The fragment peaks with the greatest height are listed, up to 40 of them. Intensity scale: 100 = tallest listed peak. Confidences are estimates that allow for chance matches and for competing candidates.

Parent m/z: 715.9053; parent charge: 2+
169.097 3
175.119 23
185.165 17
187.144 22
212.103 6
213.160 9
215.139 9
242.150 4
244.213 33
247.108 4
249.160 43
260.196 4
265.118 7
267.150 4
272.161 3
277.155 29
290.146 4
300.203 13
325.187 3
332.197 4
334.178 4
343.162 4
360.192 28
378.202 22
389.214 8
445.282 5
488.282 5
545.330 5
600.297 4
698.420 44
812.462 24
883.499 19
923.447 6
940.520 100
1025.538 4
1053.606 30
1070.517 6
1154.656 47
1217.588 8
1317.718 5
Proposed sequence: IYTIGANPIVVDR (confidence 99%)
Calculated monoisotopic mass: 1429.7929 Da
Mass error: +2.2 ppm
Explained intensity: 83%
Cleavages seen: 11 of 12
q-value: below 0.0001
Protein's organism: Entamoeba histolytica
Neutral mass: 1429.796 Da
Stretches of unproven order: P8-I9
Peaks accounted for: 175.119: y1; 185.165: internal-IV-CO; 187.144: internal-TI-CO; 212.103: internal-NP; 213.160: internal-IV; 215.139: internal-TI; 242.150: internal-IGA; 247.108: internal-YT-H2O; 249.160: a2; 265.118: internal-YT; 272.161: internal-TIG; 277.155: b2; 290.146: y2; 325.187: internal-NPI; 360.192: b3-H2O; 378.202: b3; 389.214: y3; 488.282: y4; 698.420: y6; 812.462: y7; 883.499: y8; 940.520: y9; 1053.606: y10; 1154.656: y11; 1317.718: y12

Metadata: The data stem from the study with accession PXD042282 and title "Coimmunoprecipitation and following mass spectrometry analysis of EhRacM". The analysed material came from Entamoeba histolytica HM-1:IMSS. Experimental condition: strain: HM-1:IMSS; material: trophozoites; genotype: HA-EhRacM overexpression; treatment: DSP crosslinking; medium: BIS medium; extract: anti-HA co-immunoprecipitation eluate. The digestion used trypsin. Spectra were acquired on Orbitrap Fusion Lumos.